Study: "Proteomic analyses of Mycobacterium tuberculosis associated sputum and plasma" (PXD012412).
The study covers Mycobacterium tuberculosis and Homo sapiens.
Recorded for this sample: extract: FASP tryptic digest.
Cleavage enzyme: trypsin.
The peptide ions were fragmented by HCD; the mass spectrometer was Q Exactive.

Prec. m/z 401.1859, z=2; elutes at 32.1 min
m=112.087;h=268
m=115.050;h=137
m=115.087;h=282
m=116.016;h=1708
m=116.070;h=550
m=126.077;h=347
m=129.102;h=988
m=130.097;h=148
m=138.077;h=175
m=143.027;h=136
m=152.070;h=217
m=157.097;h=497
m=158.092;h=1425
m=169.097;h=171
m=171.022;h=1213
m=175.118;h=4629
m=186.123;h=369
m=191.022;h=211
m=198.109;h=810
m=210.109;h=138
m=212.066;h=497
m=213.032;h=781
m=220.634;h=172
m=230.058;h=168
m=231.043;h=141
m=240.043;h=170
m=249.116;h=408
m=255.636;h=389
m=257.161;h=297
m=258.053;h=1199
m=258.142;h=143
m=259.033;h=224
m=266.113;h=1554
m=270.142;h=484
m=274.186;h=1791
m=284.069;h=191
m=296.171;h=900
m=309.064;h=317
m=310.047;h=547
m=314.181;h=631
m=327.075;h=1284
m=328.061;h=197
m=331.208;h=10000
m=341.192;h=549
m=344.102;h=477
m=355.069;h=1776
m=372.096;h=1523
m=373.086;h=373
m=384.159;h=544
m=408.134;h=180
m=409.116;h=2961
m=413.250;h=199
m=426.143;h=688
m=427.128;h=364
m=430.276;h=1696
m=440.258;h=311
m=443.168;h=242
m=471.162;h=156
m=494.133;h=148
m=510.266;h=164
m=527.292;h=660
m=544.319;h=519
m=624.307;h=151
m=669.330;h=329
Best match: C[Pyro-carbamidomethyl]NNVGVR
P(correct): 75%
Precursor neutral mass: 800.357 Da
Fragment ions: {"Imm-R-NH3": 112.09, "a1": 116.02, "internal VG-CO": 129.10, "internal VG": 157.10, "y1-NH3": 158.09, "y1": 175.12, "a2": 230.06, "b2-H2O": 240.04, "y2-NH3": 257.16, "b2": 258.05, "y2": 274.19, "y3-NH3": 314.18, "y3": 331.21, "a3": 344.10, "b3-NH3": 355.07, "b3": 372.10, "y4-NH3": 413.25, "y4": 430.28, "a4": 443.17, "b4": 471.16, "y5-NH3": 527.29, "y5": 544.32}